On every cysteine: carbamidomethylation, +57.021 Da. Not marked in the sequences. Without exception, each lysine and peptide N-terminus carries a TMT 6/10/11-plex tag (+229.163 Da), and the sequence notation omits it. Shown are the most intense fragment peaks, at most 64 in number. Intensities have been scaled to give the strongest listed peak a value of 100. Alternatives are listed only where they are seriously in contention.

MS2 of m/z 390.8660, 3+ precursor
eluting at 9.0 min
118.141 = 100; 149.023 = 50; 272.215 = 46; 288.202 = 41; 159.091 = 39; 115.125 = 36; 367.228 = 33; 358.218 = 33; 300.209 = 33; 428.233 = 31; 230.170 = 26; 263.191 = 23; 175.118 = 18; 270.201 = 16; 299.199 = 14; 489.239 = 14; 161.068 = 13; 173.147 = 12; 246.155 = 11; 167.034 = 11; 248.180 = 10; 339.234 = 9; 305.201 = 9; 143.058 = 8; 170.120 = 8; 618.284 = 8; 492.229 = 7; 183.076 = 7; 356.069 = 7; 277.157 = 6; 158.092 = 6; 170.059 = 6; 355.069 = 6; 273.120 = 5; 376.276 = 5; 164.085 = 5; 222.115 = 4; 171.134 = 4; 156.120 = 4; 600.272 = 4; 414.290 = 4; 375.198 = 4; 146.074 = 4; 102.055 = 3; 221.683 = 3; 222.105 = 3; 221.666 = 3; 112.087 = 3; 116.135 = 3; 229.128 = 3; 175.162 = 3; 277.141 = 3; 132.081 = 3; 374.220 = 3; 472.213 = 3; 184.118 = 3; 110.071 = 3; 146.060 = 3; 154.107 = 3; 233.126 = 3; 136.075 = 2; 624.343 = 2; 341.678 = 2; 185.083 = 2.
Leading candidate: HWENEAR
How sure: high
Also possible: none close
Mods: only the fixed ones | Share of listed intensity explained: 25% | Bond coverage: 6 of 6 | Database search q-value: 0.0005 | Observed mass: 1169.576 Da | Order not fixed by the main ion series: none
Annotation: {"175.118": "y1", "246.155": "y2", "375.198": "y3", "489.239": "y4", "618.284": "y5", "367.228": "b1", "184.118": "b1^2+", "277.157": "b2^2+", "341.678": "b3^2+", "158.092": "y1-NH3", "229.128": "y2-NH3", "472.213": "y4-NH3", "600.272": "y5-H2O", "339.234": "a1", "102.055": "imm E", "110.071": "imm H", "112.087": "imm R-NH3", "159.091": "imm W", "230.170": "intact tag"}

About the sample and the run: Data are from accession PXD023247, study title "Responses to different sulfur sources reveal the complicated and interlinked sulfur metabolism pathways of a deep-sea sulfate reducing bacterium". Species of origin: Oceanidesulfovibrio marinus. Conditions of this sample: run type: fraction series; strain: CS1; material: cells. Protease: trypsin. The fragmentation method was HCD, and the measurements were made on Q Exactive Plus.